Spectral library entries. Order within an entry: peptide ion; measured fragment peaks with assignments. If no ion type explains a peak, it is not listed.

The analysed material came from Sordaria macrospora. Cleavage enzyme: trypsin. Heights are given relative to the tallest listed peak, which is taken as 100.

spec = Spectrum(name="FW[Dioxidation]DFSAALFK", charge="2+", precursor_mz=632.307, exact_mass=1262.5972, mass=[120.0811, 129.1021, 130.0861, 147.1127, 230.1119, 294.1816, 366.1456, 407.2673, 421.1730, 481.1702, 549.3398, 636.3699, 783.4421, 898.4812, 1116.5446], abundance=[100.0, 8.2, 8.3, 13.7, 3.5, 19.9, 7.5, 9.0, 4.7, 11.7, 6.7, 13.4, 16.4, 48.3, 10.4], ann=["immonium F", "y1-H2O", "y1-NH3", "y1", "int. SAA", "y2", "b2", "y3", "int. DFSA", "b3", "y5", "y6", "y7", "y8", "y9"])
Probability: 0.90

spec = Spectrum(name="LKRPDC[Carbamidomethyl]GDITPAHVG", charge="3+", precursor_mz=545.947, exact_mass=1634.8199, mass=[175.1074, 187.1438, 209.1030, 215.1393, 237.1341, 240.6318, 306.1554, 312.1658, 333.0850, 383.2024, 398.2889, 405.2234, 462.7201, 480.2560, 528.2696, 578.7904, 581.3033, 610.3658, 627.3223, 694.3876, 697.8292, 731.3624, 827.4115, 924.4319, 925.4159, 942.4462, 1055.5366, 1138.5582, 1156.5747, 1324.6593, 1522.7627], abundance=[4.2, 9.7, 5.1, 3.6, 7.9, 5.4, 14.4, 20.8, 4.2, 6.3, 7.6, 15.1, 3.5, 43.6, 10.8, 9.5, 25.1, 13.0, 5.2, 4.8, 4.0, 4.8, 5.1, 3.7, 3.7, 100.0, 9.2, 10.9, 7.2, 38.6, 9.9], ann=["y2", "int. IT-CO", "int. AH", "int. IT", "int. HV", "y5²⁺", "int. PAH", "y3", "int. DC[Carbamidomethyl]G", "y4", "b3", "int. PAHV", "b8-H2O²⁺", "y5", "b9²⁺", "b10²⁺", "y6", "b5", "b11²⁺", "y7", "y13²⁺", "b13²⁺", "b7", "b8-H2O", "b8-NH3", "b8", "b9", "b10-H2O", "b10", "b12", "y14"])
Probability: 0.99

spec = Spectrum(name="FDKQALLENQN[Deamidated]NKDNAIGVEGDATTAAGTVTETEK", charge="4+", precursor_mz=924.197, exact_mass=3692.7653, mass=[284.0876, 286.1398, 302.0980, 377.2019, 391.1969, 488.2367, 506.2473, 519.2552, 590.2951, 594.2969, 607.2926, 689.3228, 703.3782, 706.3610, 807.4092, 816.4639, 846.4242, 847.4066, 864.4297, 917.4493, 935.4655, 945.4969, 988.4934, 999.4795, 1006.5065, 1057.5276, 1089.5256, 1107.5540, 1122.0564, 1187.6069, 1190.5701, 1208.0896, 1208.5872, 1243.5768, 1285.6101, 1302.6316, 1844.8632, 1939.9203, 1957.9531, 2014.9923, 2097.0203, 2114.0474, 2243.0835, 2415.1294], abundance=[5.0, 2.7, 5.7, 11.8, 2.9, 2.8, 8.7, 6.4, 6.3, 3.9, 26.2, 2.7, 16.6, 15.9, 20.1, 16.6, 8.8, 2.6, 100.0, 12.6, 85.9, 11.2, 9.3, 2.8, 49.1, 3.2, 5.4, 27.6, 5.3, 6.1, 3.0, 7.2, 32.0, 2.6, 4.4, 6.7, 11.1, 8.2, 32.3, 26.1, 6.2, 21.8, 12.4, 15.3], ann=["int. EGD-H2O", "int. GVE", "int. EGD", "y3", "b3", "y4-H2O", "y4", "b4", "b5", "b10²⁺", "y5", "y6-NH3", "b6", "y6", "y7", "b7", "y8-H2O", "y8-NH3", "y8", "y9-H2O", "y9", "b8", "y10-H2O", "b18-NH3²⁺", "y10", "b19²⁺", "y11-H2O", "y11", "b20²⁺", "b10", "y12-H2O", "b22²⁺", "y12", "b23²⁺", "b11-NH3", "b11", "b16", "b17-H2O", "b17", "b18", "b19-NH3", "b19", "b20", "b22"])
Probability: 0.85